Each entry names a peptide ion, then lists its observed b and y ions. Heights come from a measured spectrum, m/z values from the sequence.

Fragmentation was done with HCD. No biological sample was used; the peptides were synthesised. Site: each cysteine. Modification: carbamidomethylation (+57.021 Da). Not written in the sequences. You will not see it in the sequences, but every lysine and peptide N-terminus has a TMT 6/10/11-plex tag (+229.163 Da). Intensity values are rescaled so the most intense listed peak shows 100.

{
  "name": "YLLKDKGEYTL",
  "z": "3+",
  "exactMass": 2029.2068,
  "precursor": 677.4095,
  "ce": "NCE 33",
  "Mz": [132.1019, 233.1496, 393.2336, 488.8334, 506.3176, 546.3469, 706.4135, 762.9555, 818.0079, 819.4976, 899.5396, 939.5349, 1054.5618, 1091.6865],
  "height": [2, 7, 15, 13, 11, 100, 11, 12, 10, 23, 8, 59, 6, 3],
  "ann": ["y1", "y2", "b1", "b4^2+", "b2", "b5^2+", "y8^2+", "y9^2+", "b8^2+", "y10^2+", "b9^2+", "y6", "y7", "b5"]
}

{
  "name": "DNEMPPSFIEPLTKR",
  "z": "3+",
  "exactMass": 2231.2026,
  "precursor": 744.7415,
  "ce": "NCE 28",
  "Mz": [175.1190, 317.2159, 345.1971, 422.2843, 459.2401, 486.8056, 543.3477, 588.2827, 616.8818, 708.9243, 719.3232, 757.4506, 816.3759, 822.9709, 843.5613, 887.4922, 944.5136, 1000.4607, 1029.5527, 1085.6880, 1147.5292, 1389.6558, 1416.8412],
  "height": [12, 2, 13, 100, 4, 6, 6, 22, 5, 7, 51, 57, 2, 15, 21, 3, 5, 3, 5, 2, 4, 6, 2],
  "ann": ["y1", "y3^2+", "b1", "y5^2+", "b2", "y6^2+", "y7^2+", "b3", "y8^2+", "y10^2+", "b4", "y11^2+", "b5", "y12^2+", "y5", "y13^2+", "y14^2+", "b7", "b14^2+", "y7", "b8", "b10", "y10"]
}

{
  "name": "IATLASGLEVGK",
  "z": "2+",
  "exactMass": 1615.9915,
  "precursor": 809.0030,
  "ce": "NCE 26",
  "Mz": [343.2543, 376.2757, 414.2914, 433.2972, 515.3391, 532.3656, 628.4232, 661.4082, 699.4603, 774.4922, 786.4922, 831.5137, 843.5137, 918.5458, 956.5978, 989.5829, 1085.6404, 1102.6670, 1184.7089, 1203.7146, 1241.7302, 1274.7517],
  "height": [100, 22, 56, 76, 43, 58, 81, 41, 85, 22, 56, 58, 22, 82, 32, 82, 51, 35, 43, 42, 11, 71],
  "ann": ["b1", "y1", "b2", "y2", "b3", "y3", "b4", "y4", "b5", "y5", "b6", "y6", "b7", "y7", "b8", "y8", "b9", "y9", "b10", "y10", "b11", "y11"]
}

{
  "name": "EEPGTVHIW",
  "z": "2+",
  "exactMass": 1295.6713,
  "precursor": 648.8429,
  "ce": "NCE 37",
  "Mz": [205.0972, 318.1812, 359.2128, 455.2401, 488.2554, 490.2560, 546.7980, 642.3297, 743.3773, 842.4457, 979.5046],
  "height": [9, 3, 9, 5, 21, 15, 2, 9, 64, 100, 4],
  "ann": ["y1", "y2", "b1", "y3", "b2", "b7^2+", "b8^2+", "b4", "b5", "b6", "b7"]
}

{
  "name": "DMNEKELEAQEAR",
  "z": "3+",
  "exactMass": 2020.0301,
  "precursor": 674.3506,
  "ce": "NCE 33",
  "Mz": [175.1190, 246.1561, 345.1971, 375.1987, 476.2376, 503.2572, 538.7942, 574.2944, 590.2806, 603.3155, 651.8644, 659.8575, 703.3369, 716.3857, 719.3232, 724.3788, 759.8973, 773.4072, 816.4210, 823.9266, 838.9274, 888.4479, 923.9665, 945.4636],
  "height": [37, 100, 21, 4, 6, 1, 15, 26, 7, 38, 23, 21, 9, 6, 12, 61, 33, 6, 16, 36, 28, 68, 27, 8],
  "ann": ["y1", "y2", "b1", "y3", "b2", "y4", "b5^2+", "y5", "b3", "b6^2+", "y9^2+", "b7^2+", "y6", "y10^2+", "b4", "b8^2+", "b9^2+", "y11^2+", "y7", "b10^2+", "y12^2+", "b11^2+", "b12^2+", "y8"]
}

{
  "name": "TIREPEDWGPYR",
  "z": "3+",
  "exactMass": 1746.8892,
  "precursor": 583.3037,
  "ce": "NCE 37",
  "Mz": [175.1190, 218.1212, 300.7052, 331.2179, 338.1823, 365.2265, 413.7528, 435.2350, 444.3019, 478.2741, 492.2565, 510.2327, 535.7876, 628.8273, 657.3380, 678.3358, 705.8644, 709.3466, 787.3961, 793.3628, 922.4053, 1019.4581, 1070.5680, 1148.5007, 1313.6687],
  "height": [51, 1, 18, 10, 3, 19, 2, 9, 14, 14, 28, 3, 100, 7, 52, 88, 6, 3, 10, 19, 6, 28, 4, 4, 3],
  "ann": ["y1", "y3^2+", "b3^2+", "b1", "y2", "b4^2+", "b5^2+", "y3", "b2", "b6^2+", "y4", "y8^2+", "b7^2+", "b8^2+", "b9^2+", "y5", "b10^2+", "y11^2+", "b11^2+", "y6", "y7", "y8", "b7", "y9", "b9"]
}